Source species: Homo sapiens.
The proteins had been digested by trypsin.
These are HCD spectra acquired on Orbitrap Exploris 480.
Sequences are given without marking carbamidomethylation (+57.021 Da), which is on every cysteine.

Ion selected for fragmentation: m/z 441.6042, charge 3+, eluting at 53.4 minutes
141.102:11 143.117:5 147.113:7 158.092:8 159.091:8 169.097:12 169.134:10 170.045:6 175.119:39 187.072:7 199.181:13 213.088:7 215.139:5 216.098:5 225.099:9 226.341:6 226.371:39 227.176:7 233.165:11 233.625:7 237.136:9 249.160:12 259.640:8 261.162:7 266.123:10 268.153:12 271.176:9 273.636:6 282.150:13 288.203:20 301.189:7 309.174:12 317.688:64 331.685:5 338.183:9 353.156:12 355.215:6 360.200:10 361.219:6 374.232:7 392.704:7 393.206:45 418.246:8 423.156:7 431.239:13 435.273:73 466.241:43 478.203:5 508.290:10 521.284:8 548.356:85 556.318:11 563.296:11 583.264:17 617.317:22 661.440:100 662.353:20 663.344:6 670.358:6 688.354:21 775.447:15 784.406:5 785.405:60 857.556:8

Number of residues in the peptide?
Its length is 11 residues.

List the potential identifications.
LSHQPVLLFLR
Est. probability: 0.99

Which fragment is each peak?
{"y(1)": 175.12, "y(2)": 288.20, "y(3)": 435.27, "y(4)": 548.36, "y(5)": 661.44, "y(7)": 857.56, "b(3)": 338.18, "b(4)": 466.24, "b(4)²⁺": 233.63, "b(5)": 563.30, "b(5)²⁺": 282.15, "b(6)²⁺": 331.69, "b(7)": 775.45, "y(1)-NH3": 158.09, "y(2)-NH3": 271.18, "y(3)-NH3": 418.25, "b(5)-NH3²⁺": 273.64, "internal LL-CO": 199.18, "internal SH": 225.10, "internal LL": 227.18, "internal LF-CO": 233.17, "internal LF": 261.16, "internal HQ": 266.12, "internal SHQ": 353.16}

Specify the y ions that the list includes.
y1, y2, y3, y4, y5 and y7.

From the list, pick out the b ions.
b3, b4, b5, b6 and b7.

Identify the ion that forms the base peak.
m/z 661.440 is identified as y(5), representing the last 5 residues (LLFLR), charge 1+.